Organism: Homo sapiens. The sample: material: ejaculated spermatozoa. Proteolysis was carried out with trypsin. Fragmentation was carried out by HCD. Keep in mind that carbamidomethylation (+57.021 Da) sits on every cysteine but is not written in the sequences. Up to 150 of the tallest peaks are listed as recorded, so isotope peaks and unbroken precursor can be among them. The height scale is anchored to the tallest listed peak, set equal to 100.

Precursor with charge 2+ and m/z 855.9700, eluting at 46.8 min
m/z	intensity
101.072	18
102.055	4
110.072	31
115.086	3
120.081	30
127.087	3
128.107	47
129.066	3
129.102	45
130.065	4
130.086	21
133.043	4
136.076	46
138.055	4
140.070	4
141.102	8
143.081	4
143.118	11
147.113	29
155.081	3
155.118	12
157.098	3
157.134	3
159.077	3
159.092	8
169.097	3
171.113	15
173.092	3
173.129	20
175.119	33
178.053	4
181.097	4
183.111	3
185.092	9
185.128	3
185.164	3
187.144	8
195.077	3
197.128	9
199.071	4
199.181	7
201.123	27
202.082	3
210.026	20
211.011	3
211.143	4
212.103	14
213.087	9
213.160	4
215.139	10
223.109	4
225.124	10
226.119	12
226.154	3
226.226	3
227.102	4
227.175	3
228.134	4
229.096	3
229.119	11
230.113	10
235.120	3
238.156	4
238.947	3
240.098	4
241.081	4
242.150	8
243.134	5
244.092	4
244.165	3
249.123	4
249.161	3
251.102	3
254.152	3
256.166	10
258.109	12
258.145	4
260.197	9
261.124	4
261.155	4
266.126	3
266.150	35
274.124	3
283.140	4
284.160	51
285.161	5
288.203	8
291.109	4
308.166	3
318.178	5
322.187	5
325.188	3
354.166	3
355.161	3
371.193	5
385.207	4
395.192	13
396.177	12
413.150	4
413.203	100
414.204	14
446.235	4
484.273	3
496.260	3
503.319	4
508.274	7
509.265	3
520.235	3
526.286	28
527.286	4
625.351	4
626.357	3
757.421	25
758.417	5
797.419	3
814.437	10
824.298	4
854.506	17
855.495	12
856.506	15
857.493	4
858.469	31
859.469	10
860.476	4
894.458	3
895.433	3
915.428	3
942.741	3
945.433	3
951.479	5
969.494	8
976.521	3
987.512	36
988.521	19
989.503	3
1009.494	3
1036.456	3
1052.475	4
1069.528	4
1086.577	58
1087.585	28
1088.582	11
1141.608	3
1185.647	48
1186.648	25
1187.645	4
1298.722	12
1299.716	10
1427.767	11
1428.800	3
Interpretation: (ac)-IQEIVVETPTLAAER
Match probability: 0.99
Lower-ranked matches: none found
Modifications: acetylation on the N-terminus; Molecular formula: C75H127N19O26; Explained intensity: 56%; Bond coverage: 9 of 14; Protein match: UBX domain-containing protein 11 (UBXN11, Q5T124); Location: 368-382; Taxon: Homo sapiens; Precursor neutral mass: 1709.925 Da; Stretches of unproven order: I1-Q2, P9-L11, A12-E14
Matched peaks:
* 101.072 = Q immonium
* 102.055 = E immonium
* 115.086 = AA-CO internal
* 128.107 = a1
* 143.081 = AA internal
* 157.134 = LA-CO internal
* 175.119 = y1
* 185.128 = LA internal
* 185.164 = IV-CO internal
* 187.144 = TL-CO internal
* 197.128 = TL-H2O internal
* 201.123 = VE-CO internal
* 213.160 = IV internal
* 215.139 = TL internal
* 225.124 = EI-H2O internal
* 229.119 = VE internal
* 230.113 = QE-CO internal
* 240.098 = QE-H2O internal
* 243.134 = EI internal
* 256.166 = a2
* 258.109 = QE internal
* 266.150 = b2-H2O
* 284.160 = b2
* 285.161 = b2 iso1
* 371.193 = QEI internal
* 385.207 = a3
* 395.192 = b3-H2O
* 396.177 = b3-NH3
* 413.203 = b3
* 414.204 = b3 iso1
* 446.235 = y4
* 508.274 = b4-H2O
* 509.265 = b4-NH3
* 526.286 = b4
* 527.286 = b4 iso1
* 625.351 = b5
* 757.421 = y7
* 858.469 = y8
* 859.469 = y8 iso1
* 860.476 = y8 iso2
* 969.494 = y9-H2O
* 987.512 = y9
* 988.521 = y9 iso1
* 1086.577 = y10
* 1087.585 = y10 iso1
* 1088.582 = y10 iso2
* 1185.647 = y11
* 1186.648 = y11 iso1
* 1187.645 = y11 iso2
* 1298.722 = y12
* 1299.716 = y12 iso1
* 1427.767 = y13